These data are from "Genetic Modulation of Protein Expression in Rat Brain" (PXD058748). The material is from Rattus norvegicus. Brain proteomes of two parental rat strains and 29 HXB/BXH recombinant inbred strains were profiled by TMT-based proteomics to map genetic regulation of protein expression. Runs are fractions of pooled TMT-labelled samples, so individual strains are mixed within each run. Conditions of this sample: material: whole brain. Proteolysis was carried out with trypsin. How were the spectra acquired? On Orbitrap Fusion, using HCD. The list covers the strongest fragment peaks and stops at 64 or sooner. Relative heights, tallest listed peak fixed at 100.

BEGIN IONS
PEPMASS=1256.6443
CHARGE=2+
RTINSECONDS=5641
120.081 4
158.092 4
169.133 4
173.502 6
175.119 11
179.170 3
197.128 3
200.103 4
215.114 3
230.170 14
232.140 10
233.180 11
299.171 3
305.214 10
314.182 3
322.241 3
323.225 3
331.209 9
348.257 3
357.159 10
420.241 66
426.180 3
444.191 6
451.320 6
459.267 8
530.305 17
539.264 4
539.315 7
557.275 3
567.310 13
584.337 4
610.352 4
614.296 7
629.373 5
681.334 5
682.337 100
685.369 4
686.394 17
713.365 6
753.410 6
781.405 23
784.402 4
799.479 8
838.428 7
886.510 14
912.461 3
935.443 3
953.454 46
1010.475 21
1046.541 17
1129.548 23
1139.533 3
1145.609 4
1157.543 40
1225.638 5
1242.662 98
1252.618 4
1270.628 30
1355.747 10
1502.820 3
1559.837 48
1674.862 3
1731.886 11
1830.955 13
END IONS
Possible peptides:
- (tmtpro)-DFDVGDGFIPVC(cam)SLGVAQVGR [confident]
PTMs: a TMTpro tag on the N-terminus and carbamidomethylation on C12
Formula: C105[13C]7H175N27[15N]2O34S
Matched intensity: 90%
Backbone bonds with an ion: 20 of 20
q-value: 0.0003
Protein: Ryanodine receptor 2 (Ryr2, B0LPN4)
Stretches of unproven order: none
Ions assigned: [(120.081, "imm F"), (158.092, "y1-NH3"), (169.133, "internal PV-CO"), (175.119, "y1"), (197.128, "internal PV"), (200.103, "internal AQ"), (215.114, "y2-NH3"), (232.140, "y2"), (299.171, "internal VAQ"), (305.214, "intact tag"), (314.182, "y3-NH3"), (331.209, "y3"), (357.159, "internal PVC(cam)"), (420.241, "b1"), (444.191, "internal PVC(cam)S"), (459.267, "y4"), (530.305, "y5"), (539.315, "a2"), (557.275, "internal PVC(cam)SL"), (567.310, "b2"), (614.296, "internal PVC(cam)SLG"), (629.373, "y6"), (682.337, "b3"), (686.394, "y7"), (753.410, "a4"), (781.405, "b4"), (799.479, "y8"), (838.428, "b5"), (886.510, "y9"), (935.443, "b6-H2O"), (953.454, "b6"), (1010.475, "b7"), (1046.541, "y10"), (1129.548, "a8"), (1139.533, "b8-H2O"), (1145.609, "y11"), (1157.543, "b8"), (1225.638, "y12-NH3"), (1242.662, "y12"), (1252.618, "b9-H2O"), (1270.628, "b9"), (1355.747, "y13"), (1502.820, "y14"), (1559.837, "y15"), (1674.862, "y16"), (1731.886, "y17"), (1830.955, "y18")]